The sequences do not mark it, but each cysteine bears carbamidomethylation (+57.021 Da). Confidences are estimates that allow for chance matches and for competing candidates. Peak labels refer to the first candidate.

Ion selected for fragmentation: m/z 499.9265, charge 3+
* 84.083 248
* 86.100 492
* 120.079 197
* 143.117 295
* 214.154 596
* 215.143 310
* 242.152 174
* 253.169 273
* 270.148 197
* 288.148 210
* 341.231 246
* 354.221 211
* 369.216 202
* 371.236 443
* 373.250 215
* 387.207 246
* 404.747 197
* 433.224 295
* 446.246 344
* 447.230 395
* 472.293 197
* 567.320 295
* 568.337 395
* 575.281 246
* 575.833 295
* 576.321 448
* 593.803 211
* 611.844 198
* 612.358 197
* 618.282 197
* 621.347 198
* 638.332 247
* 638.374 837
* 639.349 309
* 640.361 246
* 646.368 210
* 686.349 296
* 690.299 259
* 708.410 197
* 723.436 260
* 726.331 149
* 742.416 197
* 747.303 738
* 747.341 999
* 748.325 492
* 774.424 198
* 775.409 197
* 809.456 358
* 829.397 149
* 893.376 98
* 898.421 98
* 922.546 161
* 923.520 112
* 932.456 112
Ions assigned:
242.152  int. ALG
253.169  b2-17
288.148  y5^2+
341.231  b3
567.320  b5
575.281  y5
621.347  b6-17
638.374  b6
690.299  y6
747.341  y7
Putative peptide: LRAPEALGDEDGVR (confidence 0.90)
Calculated mass: 1496.7583 Da
Precursor mass error: -0.4 ppm
Intensity explained: 24%
Cleavages seen: 6 of 13
Taxon: Homo sapiens
Measured neutral mass: 1496.758 Da
Stretches of unproven order: L1-A3, P4-E5, E10-R14

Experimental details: Sample origin: Homo sapiens. The protease here was trypsin. Mass spectrometer used: TripleTOF 5600.